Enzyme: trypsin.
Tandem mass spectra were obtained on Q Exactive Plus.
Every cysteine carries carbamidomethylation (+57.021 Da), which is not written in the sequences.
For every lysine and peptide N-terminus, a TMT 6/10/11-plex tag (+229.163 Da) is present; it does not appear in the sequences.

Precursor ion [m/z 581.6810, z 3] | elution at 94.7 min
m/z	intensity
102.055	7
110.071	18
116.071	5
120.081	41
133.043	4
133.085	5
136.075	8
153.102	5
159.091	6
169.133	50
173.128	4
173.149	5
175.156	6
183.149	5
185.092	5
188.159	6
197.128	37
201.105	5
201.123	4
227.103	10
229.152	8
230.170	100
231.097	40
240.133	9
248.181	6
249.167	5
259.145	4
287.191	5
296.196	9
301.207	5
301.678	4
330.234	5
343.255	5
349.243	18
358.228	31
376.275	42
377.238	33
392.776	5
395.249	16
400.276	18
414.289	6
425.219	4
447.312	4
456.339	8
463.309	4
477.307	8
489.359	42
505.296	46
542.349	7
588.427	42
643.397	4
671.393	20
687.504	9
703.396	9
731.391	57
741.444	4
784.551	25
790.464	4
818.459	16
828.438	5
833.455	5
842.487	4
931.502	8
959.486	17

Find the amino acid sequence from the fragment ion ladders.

Precursor (3+) at m/z 581.6810: neutral mass 1742.021 Da.

y ions in order from the C-terminus, measured from water plus a proton (19.018):
y1 376.275: +357.257 = K(+229.16)
y2 489.359: +113.084 = L/I
y3 588.427: +99.068 = V
y5 784.551: +196.124 = a gap that may be P + V (this step gives no order)
Last y -> MH+ (whole peptide): 958.48 = an open gap

b series, read from the N-terminus, beginning at a proton (1.007):
b1 358.228: +357.221 = Q with the terminal +229.16
b2 505.296: +147.068 = F
b4 731.391: +226.095 = a gap that may be E + P (this step gives no order)
b5 828.438: +97.047 = P
b6 959.486: +131.048 = M

Reading, N- to C-terminus: QF(226.095 Da)PM(196.124 Da)VLK (unresolved stretches are given as masses). L is written for L/I.

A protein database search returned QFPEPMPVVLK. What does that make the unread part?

The gap of 226.095 is PE, calculated 226.095.
The gap of 196.124 is PV, calculated 196.121.
Calculated mass 1742.021 Da; observed 1742.021 Da.

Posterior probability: 99%
Explained peaks:
* 230.170 = tag ion
* 731.391 = b4
* 505.296 = b2
* 489.359 = y2
* 376.275 = y1
* 588.427 = y3
* 120.081 = imm. F
* 358.228 = b1
* 784.551 = y5
* 959.486 = b6
* 703.396 = a4
* 296.196 = internal PVV
* 102.055 = imm. E
* 330.234 = a1
* 828.438 = b5
* 392.776 = y5++
* 425.219 = internal PMPV